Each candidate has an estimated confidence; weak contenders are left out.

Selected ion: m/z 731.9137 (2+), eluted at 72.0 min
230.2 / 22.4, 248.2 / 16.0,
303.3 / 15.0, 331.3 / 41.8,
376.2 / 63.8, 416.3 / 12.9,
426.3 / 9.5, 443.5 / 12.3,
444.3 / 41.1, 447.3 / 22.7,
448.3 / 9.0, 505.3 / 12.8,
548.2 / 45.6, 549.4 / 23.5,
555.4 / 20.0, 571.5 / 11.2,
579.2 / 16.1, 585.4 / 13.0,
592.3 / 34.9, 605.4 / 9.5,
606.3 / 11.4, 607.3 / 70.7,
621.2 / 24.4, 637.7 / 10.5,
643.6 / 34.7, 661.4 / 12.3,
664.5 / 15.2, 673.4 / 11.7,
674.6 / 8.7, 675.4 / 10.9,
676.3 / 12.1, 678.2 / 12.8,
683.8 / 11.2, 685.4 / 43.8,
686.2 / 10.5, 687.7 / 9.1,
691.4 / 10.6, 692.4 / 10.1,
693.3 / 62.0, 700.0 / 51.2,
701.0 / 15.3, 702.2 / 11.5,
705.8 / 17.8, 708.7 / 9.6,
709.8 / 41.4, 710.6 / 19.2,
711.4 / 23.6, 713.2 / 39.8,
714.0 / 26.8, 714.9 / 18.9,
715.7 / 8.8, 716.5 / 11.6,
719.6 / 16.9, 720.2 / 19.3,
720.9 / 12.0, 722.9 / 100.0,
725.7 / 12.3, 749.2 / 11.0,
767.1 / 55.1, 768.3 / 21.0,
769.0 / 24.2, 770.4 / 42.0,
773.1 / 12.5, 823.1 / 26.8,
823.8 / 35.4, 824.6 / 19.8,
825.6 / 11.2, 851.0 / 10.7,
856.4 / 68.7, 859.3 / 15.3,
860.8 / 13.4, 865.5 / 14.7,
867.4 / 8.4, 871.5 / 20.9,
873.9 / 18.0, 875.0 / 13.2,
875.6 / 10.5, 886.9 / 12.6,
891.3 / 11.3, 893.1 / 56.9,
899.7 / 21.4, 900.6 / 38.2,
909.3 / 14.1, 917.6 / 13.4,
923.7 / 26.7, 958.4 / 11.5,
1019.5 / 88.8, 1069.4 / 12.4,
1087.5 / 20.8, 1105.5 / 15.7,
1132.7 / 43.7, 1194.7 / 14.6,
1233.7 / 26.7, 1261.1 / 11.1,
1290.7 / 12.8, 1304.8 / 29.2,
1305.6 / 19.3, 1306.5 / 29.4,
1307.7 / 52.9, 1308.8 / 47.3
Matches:
- [TMT6plex]-TIYYTSEK[TMT6plex] - very high, 99%
Formula: C62[13C]8H109N11[15N]2O20 | Precursor mass error: +0.5 ppm | Source protein: Glycogen synthase kinase-3 beta (PAPYR_8683, A0ABQ8UA18) | Species: Paratrimastix pyriformis | Residues the ladder does not order: none
Fragment matches: 303.3 -> a1+, 331.3 -> b1+, 376.2 -> y1+, 416.3 -> a2+, 426.3 -> b2-H2O+, 444.3 -> b2+, 505.3 -> y2+, 592.3 -> y3+, 607.3 -> b3+, 693.3 -> y4+, 722.9 -> precursor-H2O++, 770.4 -> b4+, 856.4 -> y5+, 871.5 -> b5+, 958.4 -> b6+, 1019.5 -> y6+, 1069.4 -> b7-H2O+, 1087.5 -> b7+, 1132.7 -> y7+

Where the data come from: The sample analysed here came from Paratrimastix pyriformis. Protease: trypsin. Acquisition details: instrument Orbitrap Fusion, fragmentation CID. Low-resolution MS/MS; allow 0.5 m/z on fragment masses.